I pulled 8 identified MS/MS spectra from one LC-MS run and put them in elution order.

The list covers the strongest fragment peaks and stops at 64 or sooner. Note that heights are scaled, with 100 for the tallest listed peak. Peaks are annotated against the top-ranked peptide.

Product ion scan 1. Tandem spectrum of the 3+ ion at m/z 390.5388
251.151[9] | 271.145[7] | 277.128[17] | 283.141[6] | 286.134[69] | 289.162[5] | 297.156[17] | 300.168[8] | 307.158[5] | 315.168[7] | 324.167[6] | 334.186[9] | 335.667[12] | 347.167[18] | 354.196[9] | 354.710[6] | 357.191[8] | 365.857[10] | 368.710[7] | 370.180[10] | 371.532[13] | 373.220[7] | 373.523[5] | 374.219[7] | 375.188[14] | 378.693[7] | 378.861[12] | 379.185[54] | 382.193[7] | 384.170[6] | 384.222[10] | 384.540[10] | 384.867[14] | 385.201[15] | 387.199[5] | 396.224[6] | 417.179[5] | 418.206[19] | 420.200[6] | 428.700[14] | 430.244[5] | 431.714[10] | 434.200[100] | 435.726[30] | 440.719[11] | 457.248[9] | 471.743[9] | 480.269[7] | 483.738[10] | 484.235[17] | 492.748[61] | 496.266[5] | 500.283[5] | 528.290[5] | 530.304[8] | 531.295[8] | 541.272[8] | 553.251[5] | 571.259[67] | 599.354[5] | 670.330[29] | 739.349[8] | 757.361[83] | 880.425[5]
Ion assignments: {"347.167": "y3 +GDR", "434.200": "y4 +S", "571.259": "y5 +H", "286.134": "y5++", "670.330": "y6 +V", "335.667": "y6++", "757.361": "y7 +S", "379.185": "y7++", "435.726": "y8++ +I", "492.748": "y9++ +N", "371.532": "y10+++ +K", "300.168": "b3 +GKN", "500.283": "b5 +IS", "599.354": "b6 +V", "368.710": "b7++ +H", "553.251": "y5-H2O", "277.128": "y5-H2O++", "739.349": "y7-H2O", "370.180": "y7-H2O++", "483.738": "y9-H2O++", "484.235": "y9-NH3++", "283.141": "b3-NH3", "396.224": "b4-NH3", "384.540": "p-H2O+++", "384.867": "p-NH3+++", "297.156": "int NIS-H2O", "315.168": "int NIS", "324.167": "int SVH", "385.201": "p-NH3+++ M+1"}
Ranking:
1. GKNISVHSGDR | 99%

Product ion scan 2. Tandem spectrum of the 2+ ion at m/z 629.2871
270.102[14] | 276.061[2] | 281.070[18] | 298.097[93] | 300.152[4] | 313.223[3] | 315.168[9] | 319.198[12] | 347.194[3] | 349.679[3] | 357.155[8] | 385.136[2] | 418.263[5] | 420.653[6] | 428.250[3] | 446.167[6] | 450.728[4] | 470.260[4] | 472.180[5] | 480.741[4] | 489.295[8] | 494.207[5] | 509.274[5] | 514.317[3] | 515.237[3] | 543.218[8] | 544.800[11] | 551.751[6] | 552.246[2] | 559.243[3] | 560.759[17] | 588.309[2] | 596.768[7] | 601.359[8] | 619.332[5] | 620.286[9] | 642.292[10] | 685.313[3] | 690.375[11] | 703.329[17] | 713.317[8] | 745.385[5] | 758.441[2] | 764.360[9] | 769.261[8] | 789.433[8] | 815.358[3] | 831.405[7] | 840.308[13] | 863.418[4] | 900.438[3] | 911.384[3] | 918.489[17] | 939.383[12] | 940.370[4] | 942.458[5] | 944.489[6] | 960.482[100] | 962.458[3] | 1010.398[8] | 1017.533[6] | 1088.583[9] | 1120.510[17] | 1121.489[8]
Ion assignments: {"319.198": "y3 +ATK", "418.263": "y4 +V", "489.295": "y5 +A", "764.360": "y7 +C[Carbamidomethyl]D", "863.418": "y8 +V", "960.482": "y9 +P", "480.741": "y9++", "1120.510": "y10 +C[Carbamidomethyl]", "560.759": "y10++", "298.097": "b2 +HC[Carbamidomethyl]", "494.207": "b4 +PV", "769.261": "b6 +C[Carbamidomethyl]D", "385.136": "b6++", "840.308": "b7 +A", "420.653": "b7++", "939.383": "b8 +V", "1010.398": "b9 +A", "942.458": "y9-H2O", "551.751": "y10-H2O++", "552.246": "y10-NH3++", "270.102": "a2", "911.384": "a8", "620.286": "p-H2O++", "357.155": "int C[Carbamidomethyl]PV", "446.167": "int VC[Carbamidomethyl]DA", "472.180": "int PVC[Carbamidomethyl]D", "543.218": "int PVC[Carbamidomethyl]DA", "642.292": "int PVC[Carbamidomethyl]DAV"}
Ranking:
1. HC[Carbamidomethyl]PVC[Carbamidomethyl]DAVATK | 99%
Looks chimeric with: AVAVEVAGGKTEK (2+), giving b5 470.260, y7 690.375, y9 918.489, y11 1088.583

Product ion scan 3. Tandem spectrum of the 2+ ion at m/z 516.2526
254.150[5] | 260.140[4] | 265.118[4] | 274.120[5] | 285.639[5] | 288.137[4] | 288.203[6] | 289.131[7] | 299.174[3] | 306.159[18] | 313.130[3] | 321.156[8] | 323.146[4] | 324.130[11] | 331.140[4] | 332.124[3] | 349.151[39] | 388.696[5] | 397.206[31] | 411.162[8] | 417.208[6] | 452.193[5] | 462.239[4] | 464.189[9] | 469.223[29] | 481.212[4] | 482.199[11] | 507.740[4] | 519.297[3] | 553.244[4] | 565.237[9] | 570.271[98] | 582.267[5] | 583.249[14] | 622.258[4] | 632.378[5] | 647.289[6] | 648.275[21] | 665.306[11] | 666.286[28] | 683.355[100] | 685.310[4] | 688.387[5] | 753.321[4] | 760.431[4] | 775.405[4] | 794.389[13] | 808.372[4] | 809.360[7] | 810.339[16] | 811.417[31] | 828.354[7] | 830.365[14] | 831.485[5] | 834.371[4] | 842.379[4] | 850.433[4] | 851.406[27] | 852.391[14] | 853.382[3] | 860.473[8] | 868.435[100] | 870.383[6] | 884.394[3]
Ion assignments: {"306.159": "y2 +MR", "469.223": "y3 +Y", "570.271": "y4 +T", "285.639": "y4++", "683.355": "y5 +L", "811.417": "y6 +Q", "868.435": "y7 +G", "349.151": "b3 +YGQ", "462.239": "b4 +L", "289.131": "y2-NH3", "452.193": "y3-NH3", "553.244": "y4-NH3", "794.389": "y6-NH3", "397.206": "y6-H2O++", "851.406": "y7-NH3", "331.140": "b3-H2O", "332.124": "b3-NH3", "321.156": "a3", "507.740": "p-NH3++", "265.118": "int TY", "299.174": "int GQL"}
Ranking:
1. YGQLTYMR | 99%

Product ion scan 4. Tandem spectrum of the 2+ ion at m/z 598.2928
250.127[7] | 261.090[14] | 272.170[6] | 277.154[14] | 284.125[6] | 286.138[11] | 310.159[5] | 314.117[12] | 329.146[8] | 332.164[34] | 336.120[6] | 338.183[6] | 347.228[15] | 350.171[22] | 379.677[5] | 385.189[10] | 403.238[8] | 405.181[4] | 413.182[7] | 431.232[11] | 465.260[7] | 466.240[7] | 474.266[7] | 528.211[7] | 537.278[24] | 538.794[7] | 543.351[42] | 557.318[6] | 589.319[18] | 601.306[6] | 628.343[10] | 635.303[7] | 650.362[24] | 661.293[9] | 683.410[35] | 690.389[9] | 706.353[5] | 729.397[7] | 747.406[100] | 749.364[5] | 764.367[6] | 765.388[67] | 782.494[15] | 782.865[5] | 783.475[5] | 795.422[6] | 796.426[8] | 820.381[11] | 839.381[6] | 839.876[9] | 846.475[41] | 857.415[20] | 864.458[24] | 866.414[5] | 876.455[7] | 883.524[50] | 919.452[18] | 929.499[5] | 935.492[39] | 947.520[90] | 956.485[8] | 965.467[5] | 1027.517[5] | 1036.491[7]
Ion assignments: {"338.183": "y2 +YR", "466.240": "y3 +Q", "537.278": "y4 +A", "650.362": "y5 +L", "765.388": "y6 +D", "864.458": "y7 +V", "935.492": "y8 +A", "261.090": "b2 +EM", "314.117": "b3-H2O", "413.182": "b4-H2O", "528.211": "b5-H2O", "286.138": "int AVD"}
Ranking:
1. EMAVDLAQYR | 99%
Looks chimeric with: TFTVGM[Oxidation]PVTVK (2+), giving y3 347.228, b3 350.171, y5 543.351, y6 690.389, y7 747.406, y8 846.475, y9 947.520

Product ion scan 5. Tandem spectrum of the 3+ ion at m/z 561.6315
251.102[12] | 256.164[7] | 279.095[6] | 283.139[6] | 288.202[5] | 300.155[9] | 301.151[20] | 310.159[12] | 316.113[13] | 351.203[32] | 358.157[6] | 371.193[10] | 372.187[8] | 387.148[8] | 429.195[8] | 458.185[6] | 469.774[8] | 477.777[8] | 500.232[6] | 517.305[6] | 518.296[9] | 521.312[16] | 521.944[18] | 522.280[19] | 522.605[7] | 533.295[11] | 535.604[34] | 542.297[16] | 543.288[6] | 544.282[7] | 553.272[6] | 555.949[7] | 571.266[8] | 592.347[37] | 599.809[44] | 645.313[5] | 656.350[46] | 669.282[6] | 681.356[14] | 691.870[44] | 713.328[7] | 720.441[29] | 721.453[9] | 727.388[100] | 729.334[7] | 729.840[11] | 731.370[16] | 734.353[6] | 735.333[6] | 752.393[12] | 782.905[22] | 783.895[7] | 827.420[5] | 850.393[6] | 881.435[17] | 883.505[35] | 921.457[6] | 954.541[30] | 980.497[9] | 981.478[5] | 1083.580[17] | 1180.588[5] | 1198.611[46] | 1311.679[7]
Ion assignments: {"351.203": "y3 +FGK", "521.312": "y5 +GI", "592.347": "y6 +A", "720.441": "y7 +K", "883.505": "y8 +Y", "954.541": "y9 +A", "477.777": "y9++", "1083.580": "y10 +E", "542.297": "y10++", "1198.611": "y11 +D", "599.809": "y11++", "656.350": "y12++ +I", "691.870": "y13++ +A", "727.388": "y14++ +A", "301.151": "b3 +TQA", "372.187": "b4 +A", "533.295": "y10-H2O++", "782.905": "y15-NH3++", "283.139": "b3-H2O", "731.370": "b14-H2O++", "555.949": "p-NH3+++", "256.164": "int AAI", "300.155": "int AID", "316.113": "int DEA", "371.193": "int AAID", "429.195": "int AIDE"}
Ranking:
1. TQAAIDEAYKAGIFGK | 99%

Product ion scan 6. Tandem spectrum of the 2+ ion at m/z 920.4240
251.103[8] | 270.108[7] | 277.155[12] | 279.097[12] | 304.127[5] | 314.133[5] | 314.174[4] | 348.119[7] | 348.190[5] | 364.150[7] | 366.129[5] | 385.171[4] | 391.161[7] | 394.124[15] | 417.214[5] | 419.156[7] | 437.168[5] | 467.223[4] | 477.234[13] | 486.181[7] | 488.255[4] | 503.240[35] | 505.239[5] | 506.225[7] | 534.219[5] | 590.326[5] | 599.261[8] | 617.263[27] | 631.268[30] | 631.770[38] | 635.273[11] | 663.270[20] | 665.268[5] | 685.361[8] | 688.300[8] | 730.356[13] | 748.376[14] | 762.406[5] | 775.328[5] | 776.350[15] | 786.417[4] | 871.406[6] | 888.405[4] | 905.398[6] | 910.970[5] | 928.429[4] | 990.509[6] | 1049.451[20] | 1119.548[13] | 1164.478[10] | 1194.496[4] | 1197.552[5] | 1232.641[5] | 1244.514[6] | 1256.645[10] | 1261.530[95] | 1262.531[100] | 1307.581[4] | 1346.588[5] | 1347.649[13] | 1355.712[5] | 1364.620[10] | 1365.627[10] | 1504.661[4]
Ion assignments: {"762.406": "y8", "990.509": "y10 +DL", "1119.548": "y11 +E", "1232.641": "y12 +L", "1347.649": "y13 +D", "279.097": "b2 +DY", "394.124": "b3 +D", "251.103": "a2", "366.129": "a3"}
Ranking:
1. DYDVDLEDLSAESVAAK | 90%
Looks chimeric with: IYAELSAPESGYTIPDGSELC[Carbamidomethyl]PAC[Carbamidomethyl]R (3+), giving b2 277.155, b3 348.190, b4 477.234, y4 503.240, y5 663.270, y6 776.350, y7 905.398, y9 1049.451, y10 1164.478, y11 1261.530

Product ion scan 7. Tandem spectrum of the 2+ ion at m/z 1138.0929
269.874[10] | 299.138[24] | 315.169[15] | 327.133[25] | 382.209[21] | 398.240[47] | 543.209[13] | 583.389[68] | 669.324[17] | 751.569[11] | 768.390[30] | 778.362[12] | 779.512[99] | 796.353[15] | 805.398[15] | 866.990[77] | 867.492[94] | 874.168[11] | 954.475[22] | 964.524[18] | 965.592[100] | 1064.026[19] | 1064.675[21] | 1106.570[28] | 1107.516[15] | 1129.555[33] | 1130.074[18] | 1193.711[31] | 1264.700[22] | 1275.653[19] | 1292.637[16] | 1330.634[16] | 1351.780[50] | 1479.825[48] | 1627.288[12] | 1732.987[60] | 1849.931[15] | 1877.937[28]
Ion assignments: {"583.389": "y5", "779.512": "y7 +PV", "965.592": "y8 +W", "1064.675": "y9 +V", "1193.711": "y10 +E", "1351.780": "y12 +SA", "1479.825": "y13 +Q", "1732.987": "y16 +PGV", "866.990": "y16++", "327.133": "b2 +YY", "543.209": "b4 +SE", "796.353": "b7 +PGV", "299.138": "a2", "315.169": "int VQS", "382.209": "int PGVQ", "867.492": "y16++ M+1"}
Ranking:
1. YYSEPGVQSAEVWPVPVVLR | 90%

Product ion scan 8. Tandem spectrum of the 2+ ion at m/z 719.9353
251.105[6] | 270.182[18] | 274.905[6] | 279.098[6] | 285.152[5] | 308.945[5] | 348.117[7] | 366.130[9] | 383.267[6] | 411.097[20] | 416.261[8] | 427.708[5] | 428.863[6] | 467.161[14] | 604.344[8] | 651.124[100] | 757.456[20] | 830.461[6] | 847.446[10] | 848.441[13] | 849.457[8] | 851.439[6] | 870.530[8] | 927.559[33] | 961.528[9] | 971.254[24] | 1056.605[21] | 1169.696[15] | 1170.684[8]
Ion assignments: {"416.261": "y4", "757.456": "y7 +ELV", "870.530": "y8 +L", "927.559": "y9 +G", "1056.605": "y10 +E", "1169.696": "y11 +L", "270.182": "b3 +GIV", "383.267": "b4 +L"}
Ranking:
1. GIVLEGLELVAVAR | 90%

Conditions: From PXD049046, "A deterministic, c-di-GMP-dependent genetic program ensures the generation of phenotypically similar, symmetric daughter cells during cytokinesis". Organism(s): Myxococcus xanthus. The study asks how the diguanylate cyclase DmxA is recruited to the cell division site in Myxococcus xanthus and how its cytokinesis-timed c-di-GMP burst yields phenotypically similar daughter cells. Proximity labelling with miniTurbo-tagged baits (DmxA, FtsK) versus an sfGFP-miniTurbo control was used in cephalexin-treated cells to find divisome partners. The sample: material: cells; treatment: biotin 100 µM and cephalexin 35 µg/ml; time: 4 h; medium: 1% CTT liquid medium; extract: streptavidin enrichment of biotinylated proteins, on-bead tryptic digest. The enzyme used for digestion was trypsin. Fragmentation was carried out by HCD, with Orbitrap Exploris 480 as the instrument.